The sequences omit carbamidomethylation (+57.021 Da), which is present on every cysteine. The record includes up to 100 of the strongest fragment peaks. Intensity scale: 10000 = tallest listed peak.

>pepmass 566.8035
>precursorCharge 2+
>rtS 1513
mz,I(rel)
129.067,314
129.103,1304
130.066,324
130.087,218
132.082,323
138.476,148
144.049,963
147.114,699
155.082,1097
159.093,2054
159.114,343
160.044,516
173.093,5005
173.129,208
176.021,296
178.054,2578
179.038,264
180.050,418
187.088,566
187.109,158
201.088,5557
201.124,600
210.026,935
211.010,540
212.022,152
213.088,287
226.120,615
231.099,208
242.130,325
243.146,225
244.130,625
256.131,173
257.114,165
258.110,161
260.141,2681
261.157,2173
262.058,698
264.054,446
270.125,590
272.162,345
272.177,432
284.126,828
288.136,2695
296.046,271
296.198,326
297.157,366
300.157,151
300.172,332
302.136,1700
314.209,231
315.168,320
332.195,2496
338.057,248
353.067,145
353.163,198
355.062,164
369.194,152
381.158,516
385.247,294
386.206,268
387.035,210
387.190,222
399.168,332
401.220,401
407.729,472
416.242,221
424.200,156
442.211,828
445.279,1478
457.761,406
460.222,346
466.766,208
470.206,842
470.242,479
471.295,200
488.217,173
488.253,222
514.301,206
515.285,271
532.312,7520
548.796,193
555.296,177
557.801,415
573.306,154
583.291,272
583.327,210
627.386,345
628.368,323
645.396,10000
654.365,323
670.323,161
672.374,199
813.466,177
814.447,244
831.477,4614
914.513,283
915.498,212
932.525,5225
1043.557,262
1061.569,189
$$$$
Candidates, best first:
#1 AETWLSLANK (prob. 0.99)
Mods: none
Elemental formula: C51H81N13O16
Theoretical neutral mass: 1131.5924 Da
Intensity explained: 79%
Bonds covered: 9 of 9
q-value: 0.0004
Species: Kuenenia stuttgartiensis
Precursor neutral mass: 1131.592 Da
Order not shown by the fragments: none
Ion assignments: 129.10 y1-H2O, 130.09 y1-NH3, 147.11 y1, 159.09 Imm-W, 173.09 a2, 173.13 LS-CO internal, 201.09 b2, 201.12 LS internal, 213.09 ET-H2O internal, 231.10 ET internal, 243.15 y2-H2O, 244.13 y2-NH3, 260.14 TW-CO internal, 261.16 y2, 270.13 TW-H2O internal, 272.16 SLA internal, 272.18 WL-CO internal, 284.13 b3-H2O, 288.14 TW internal, 296.20 LSL-H2O internal, 300.17 WL internal, 302.14 b3, 314.21 LSL internal, 315.17 y3-NH3, 332.20 y3, 385.25 LSLA internal, 386.21 SLAN internal, 401.22 TWL internal, 407.73 y7-NH3^2, 416.24 y7^2, 445.28 y4, 457.76 y8-H2O^2, 460.22 a4, 466.77 y8^2, 470.21 b4-H2O, 488.22 b4, 488.25 TWLS internal, 514.30 y5-H2O, 515.29 y5-NH3, 532.31 y5, 557.80 p-H2O^2, 583.29 b5-H2O, 627.39 y6-H2O, 628.37 y6-NH3, 645.40 y6, 670.32 b6-H2O, 813.47 y7-H2O, 814.45 y7-NH3, 831.48 y7, 914.51 y8-H2O, 915.50 y8-NH3, 932.53 y8, 1043.56 y9-H2O, 1061.57 y9

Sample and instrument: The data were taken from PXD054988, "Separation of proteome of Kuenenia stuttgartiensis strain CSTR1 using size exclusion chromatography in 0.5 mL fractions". Sample origin: Candidatus Kuenenia stuttgartensis. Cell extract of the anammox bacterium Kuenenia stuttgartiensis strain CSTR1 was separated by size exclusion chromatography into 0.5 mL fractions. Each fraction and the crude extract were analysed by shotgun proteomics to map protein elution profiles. Sample details: run type: fraction series; strain: CSTR1; material: cell extract; extract: size exclusion fraction F4 (0.5 mL); fraction: F4. Digestion was done with trypsin. MS2 spectra: HCD, acquired on Orbitrap Fusion.